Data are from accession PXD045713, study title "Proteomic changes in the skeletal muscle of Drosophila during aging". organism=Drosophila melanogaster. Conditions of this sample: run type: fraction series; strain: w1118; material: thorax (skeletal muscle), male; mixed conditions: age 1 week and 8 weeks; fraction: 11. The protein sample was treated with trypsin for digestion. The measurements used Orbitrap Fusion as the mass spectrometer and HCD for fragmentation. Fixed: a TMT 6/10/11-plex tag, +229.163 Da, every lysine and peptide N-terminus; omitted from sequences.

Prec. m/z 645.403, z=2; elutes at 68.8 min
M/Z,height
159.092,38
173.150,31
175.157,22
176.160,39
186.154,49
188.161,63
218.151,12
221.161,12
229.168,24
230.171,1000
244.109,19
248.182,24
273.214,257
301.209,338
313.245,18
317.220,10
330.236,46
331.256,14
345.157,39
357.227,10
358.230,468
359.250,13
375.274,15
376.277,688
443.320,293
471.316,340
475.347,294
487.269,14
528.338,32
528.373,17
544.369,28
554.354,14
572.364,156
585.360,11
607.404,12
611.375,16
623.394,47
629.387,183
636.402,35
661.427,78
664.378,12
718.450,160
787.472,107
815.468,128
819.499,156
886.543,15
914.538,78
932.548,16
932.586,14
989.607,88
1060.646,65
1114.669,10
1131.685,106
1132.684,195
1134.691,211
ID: AGITGWVK
Certainty: very strong
Also possible: none in contention
Modified residues: only the fixed ones | Molecular formula: C55[13C]8H102N12[15N]2O14 | Monoisotopic mass: 1288.7909 Da | Share of listed intensity explained: 82% | Bonds covered: 7 of 7 | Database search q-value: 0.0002 | Protein: acylphosphatase (BcDNA:RH62365, Q9VMR9) | Taxon: Drosophila melanogaster
Explained peaks: whole tag (230.171), y1+ (376.277), b2+ (358.230), b3+ (471.316), b1+ (301.209), y2+ (475.347), a3+ (443.320), a1+ (273.214), b5+ (629.387), y4+ (718.450), y5+ (819.499), b4+ (572.364), b6+ (815.468), a6+ (787.472), y7+ (989.607), y3+ (661.427), b7+ (914.538), a2+ (330.236), internal TGW (345.157), W immonium (159.092), precursor-H2O++ (636.402), a4+ (544.369), internal GW (244.109), b5-H2O+ (611.375), a7+ (886.543), y6+ (932.586), b4-H2O+ (554.354), y1-NH3+ (359.250)